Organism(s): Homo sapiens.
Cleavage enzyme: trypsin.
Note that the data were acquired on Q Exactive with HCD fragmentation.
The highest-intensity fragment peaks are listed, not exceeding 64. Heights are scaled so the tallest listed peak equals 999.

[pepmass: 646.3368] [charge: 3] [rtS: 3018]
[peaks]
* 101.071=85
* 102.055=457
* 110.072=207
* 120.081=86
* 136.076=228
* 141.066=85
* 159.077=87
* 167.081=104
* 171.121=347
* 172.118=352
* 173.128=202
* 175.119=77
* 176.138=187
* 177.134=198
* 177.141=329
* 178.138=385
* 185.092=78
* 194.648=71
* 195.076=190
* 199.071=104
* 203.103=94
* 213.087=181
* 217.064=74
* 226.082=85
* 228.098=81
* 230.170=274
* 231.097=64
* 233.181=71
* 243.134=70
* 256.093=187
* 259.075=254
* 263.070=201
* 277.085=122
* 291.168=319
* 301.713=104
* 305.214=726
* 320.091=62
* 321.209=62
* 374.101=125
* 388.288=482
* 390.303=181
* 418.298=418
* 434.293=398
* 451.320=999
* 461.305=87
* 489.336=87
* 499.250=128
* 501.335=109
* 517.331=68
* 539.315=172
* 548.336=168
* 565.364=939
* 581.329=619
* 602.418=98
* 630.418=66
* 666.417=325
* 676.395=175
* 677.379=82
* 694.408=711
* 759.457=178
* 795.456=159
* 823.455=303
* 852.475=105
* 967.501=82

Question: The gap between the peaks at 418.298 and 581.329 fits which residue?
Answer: Subtraction gives 163.031, which matches the residue mass of methionine (M) with dioxidation (163.030).

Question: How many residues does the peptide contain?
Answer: The peptide is 11 residues long.

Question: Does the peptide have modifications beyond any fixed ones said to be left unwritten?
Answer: The answer is yes: a TMTpro tag on the N-terminus, dioxidation on M2, oxidation on M5 and a TMTpro tag on K11.

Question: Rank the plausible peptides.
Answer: (+304.21)-LM(+31.99)IEM(+15.99)DGTENK(+304.21) [90%]

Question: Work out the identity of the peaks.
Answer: {"102.055": "imm E", "141.066": "int GT-18", "159.077": "int GT", "203.103": "int TE-28", "213.087": "int TE-18", "231.097": "int TE", "243.134": "int IE", "259.075": "int EM(+15.99)-18", "263.070": "int M(+15.99)D", "277.085": "int EM(+15.99)", "305.214": "tag ion", "320.091": "int M(+15.99)DG", "390.303": "a1", "418.298": "b1", "434.293": "y1-17", "451.320": "y1", "548.336": "y2-17", "565.364": "y2", "581.329": "b2", "666.417": "a3", "676.395": "y3-18", "677.379": "y3-17", "694.408": "b3", "795.456": "y4", "823.455": "b4", "852.475": "y5", "967.501": "y6"}